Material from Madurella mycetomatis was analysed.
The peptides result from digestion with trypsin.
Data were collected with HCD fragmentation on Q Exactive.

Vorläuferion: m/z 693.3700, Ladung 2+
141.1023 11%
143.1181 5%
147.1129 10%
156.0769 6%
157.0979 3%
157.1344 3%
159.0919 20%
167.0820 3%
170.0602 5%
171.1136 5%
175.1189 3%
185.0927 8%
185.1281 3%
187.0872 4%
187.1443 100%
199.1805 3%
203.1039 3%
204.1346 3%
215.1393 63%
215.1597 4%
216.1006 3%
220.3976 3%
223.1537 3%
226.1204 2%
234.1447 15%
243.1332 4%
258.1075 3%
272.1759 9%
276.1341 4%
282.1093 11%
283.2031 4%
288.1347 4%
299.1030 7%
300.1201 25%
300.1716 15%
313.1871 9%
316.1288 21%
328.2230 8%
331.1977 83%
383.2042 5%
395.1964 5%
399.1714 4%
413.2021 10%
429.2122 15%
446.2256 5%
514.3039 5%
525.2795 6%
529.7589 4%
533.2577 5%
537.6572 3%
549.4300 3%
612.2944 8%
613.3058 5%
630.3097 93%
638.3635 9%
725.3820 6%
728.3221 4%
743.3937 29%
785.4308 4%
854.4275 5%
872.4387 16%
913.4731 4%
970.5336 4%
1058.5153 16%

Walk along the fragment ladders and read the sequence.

Precursor neutral mass is 1384.725 Da (m/z 693.3700, charge state 2+).

In the y series, reading runs from the C-terminus and begins at water plus a proton (19.018):
y1 147.1129: +128.0951 = K
y2 234.1447: +87.0318 = S
y3 331.1977: +97.0530 = P
y4 446.2256: +115.0279 = D
y5 533.2577: +87.0321 = S
y6 630.3097: +97.0520 = P
y7 743.3937: +113.0840 = L/I
y8 872.4387: +129.0450 = E
y9 1058.5153: +186.0766 = W
Step from the last y ion to MH+: 327.22 = a stretch of undetermined residues

The b-ion series, read from the N-terminus, with a start of 1.007 (one proton):
b2 215.1393: +214.1320 = possibly L/I + T (order not shown)
b3 328.2230: +113.0837 = L/I
b4 514.3039: +186.0809 = W

That gives (214.1320 Da)LWELPSDPSK; these steps do not settle the rest. Read L as L or I.

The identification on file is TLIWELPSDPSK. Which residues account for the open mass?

214.1320: TL, 214.132 by calculation
The peptide's calculated mass is 1384.724 Da.

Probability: 99%
Interpreted peaks: {"y1": 147.1129, "int. PS-CO": 157.0979, "imm(W)": 159.0919, "int. PS-H2O": 167.0820, "int. PS": 185.0927, "a2": 187.1443, "b2": 215.1393, "y2": 234.1447, "int. EL": 243.1332, "int. IW-CO": 272.1759, "int. PSD-H2O": 282.1093, "int. WE-CO": 288.1347, "int. PSD": 300.1201, "int. IW": 300.1716, "y3-H2O": 313.1871, "int. WE": 316.1288, "b3": 328.2230, "y3": 331.1977, "int. LPSD": 413.2021, "int. IWE": 429.2122, "y4": 446.2256, "b4": 514.3039, "y9 2+": 529.7589, "y5": 533.2577, "y6-H2O": 612.2944, "y6": 630.3097, "y7-H2O": 725.3820, "y7": 743.3937, "y8-H2O": 854.4275, "y8": 872.4387, "y9": 1058.5153}